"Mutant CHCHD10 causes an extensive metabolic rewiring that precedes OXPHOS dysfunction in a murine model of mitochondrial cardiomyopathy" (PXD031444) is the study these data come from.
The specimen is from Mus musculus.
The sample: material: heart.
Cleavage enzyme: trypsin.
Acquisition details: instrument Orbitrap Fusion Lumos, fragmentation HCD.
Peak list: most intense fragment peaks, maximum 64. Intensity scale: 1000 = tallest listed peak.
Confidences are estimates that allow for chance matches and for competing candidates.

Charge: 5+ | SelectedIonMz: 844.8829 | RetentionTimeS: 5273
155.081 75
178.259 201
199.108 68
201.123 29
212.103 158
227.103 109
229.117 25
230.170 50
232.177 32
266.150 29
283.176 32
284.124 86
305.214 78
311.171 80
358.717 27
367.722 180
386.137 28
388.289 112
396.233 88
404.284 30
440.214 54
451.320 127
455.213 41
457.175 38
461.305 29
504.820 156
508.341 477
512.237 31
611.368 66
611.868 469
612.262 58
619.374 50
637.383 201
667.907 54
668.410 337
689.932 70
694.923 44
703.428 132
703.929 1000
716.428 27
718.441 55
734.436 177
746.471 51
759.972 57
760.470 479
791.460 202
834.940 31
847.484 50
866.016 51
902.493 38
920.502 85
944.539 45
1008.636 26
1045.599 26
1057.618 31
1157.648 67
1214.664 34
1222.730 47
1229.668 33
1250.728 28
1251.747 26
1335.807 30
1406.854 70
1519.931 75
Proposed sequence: [TMTpro]-VK[TMTpro]GDVDLALPNVEGDLK[TMTpro]GPEIDIEGPEGK[TMTpro], probability 0.99
Molecular formula: C163[13C]28H315N37[15N]8O59 | Calculated monoisotopic mass: 4219.3734 Da | Mass error: +1.1 ppm | Explained intensity: 80% | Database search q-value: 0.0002 | Protein match: AHNAK nucleoprotein (Ahnak, E9Q616) | Residues: 4251-4279 | Species: Mus musculus | Residues whose order the peaks leave open: K2-D4, V5-D6, P10-N11, V12-D15, L16-I23
Matched peaks: 703.93: b8++, 760.47: b9++, 508.34: y2, 611.87: b6++, 668.41: b7++, 791.46: y5, 637.38: y3, 367.72: y4++, 734.44: y4, 212.10: int. PN, 504.82: b4++, 451.32: y1, 227.10: int. PE, 396.23: y5++, 284.12: int. GPE, 920.50: y6, 311.17: int. PNV, 305.21: intact tag, 155.08: int. GP, 1519.93: b9, 1406.85: b8, 199.11: int. PE-CO, 612.26: int. PNVEGD, 718.44: int. GDLK[TMTpro], 440.21: int. PNVE, 866.02: b11++, 619.37: y3-H2O, 1222.73: b6, 694.92: b8-H2O++, 455.21: int. PEID, 902.49: y6-H2O, 404.28: b1, 1335.81: b7, 201.12: int. DL-CO, 358.72: y4-H2O++, 716.43: y4-H2O, 1045.60: y14++, 1008.64: b4, 229.12: int. DL